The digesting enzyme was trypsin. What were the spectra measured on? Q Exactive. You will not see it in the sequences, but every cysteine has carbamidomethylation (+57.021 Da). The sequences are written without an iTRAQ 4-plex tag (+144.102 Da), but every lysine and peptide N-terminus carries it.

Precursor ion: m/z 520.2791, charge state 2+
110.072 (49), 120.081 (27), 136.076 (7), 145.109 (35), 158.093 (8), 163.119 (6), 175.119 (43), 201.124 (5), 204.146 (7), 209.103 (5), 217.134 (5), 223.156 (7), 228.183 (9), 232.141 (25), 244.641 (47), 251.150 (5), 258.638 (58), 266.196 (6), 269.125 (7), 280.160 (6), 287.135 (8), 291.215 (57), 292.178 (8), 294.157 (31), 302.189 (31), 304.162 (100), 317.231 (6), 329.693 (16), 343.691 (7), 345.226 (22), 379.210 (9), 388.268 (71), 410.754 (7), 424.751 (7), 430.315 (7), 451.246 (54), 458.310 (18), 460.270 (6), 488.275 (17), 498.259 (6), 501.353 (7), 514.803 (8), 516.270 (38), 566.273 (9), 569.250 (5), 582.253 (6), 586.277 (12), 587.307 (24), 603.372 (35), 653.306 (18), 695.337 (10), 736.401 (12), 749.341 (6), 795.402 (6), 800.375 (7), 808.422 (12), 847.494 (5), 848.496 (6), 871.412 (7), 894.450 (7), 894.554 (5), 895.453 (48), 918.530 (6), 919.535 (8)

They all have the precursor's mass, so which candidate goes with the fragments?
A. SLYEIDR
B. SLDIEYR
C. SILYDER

Candidate C, SILYDER. Matched b and y ions per candidate: 5 for A, 5 for B and 9 for C.

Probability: 0.99
Peak assignments: y(2) (304.162) | y(1) (175.119) | whole tag (145.109) | b(1) (232.141) | b(2) (345.226) | b(3) (458.310) | b(5) (736.401) | y(6) (808.422) | y(5) (695.337) | y(2)-NH3 (287.135) | y(1)-NH3 (158.093) | imm Y (136.076) | a(3) (430.315) | a(1) (204.146) | y(4) (582.253) | a(2) (317.231)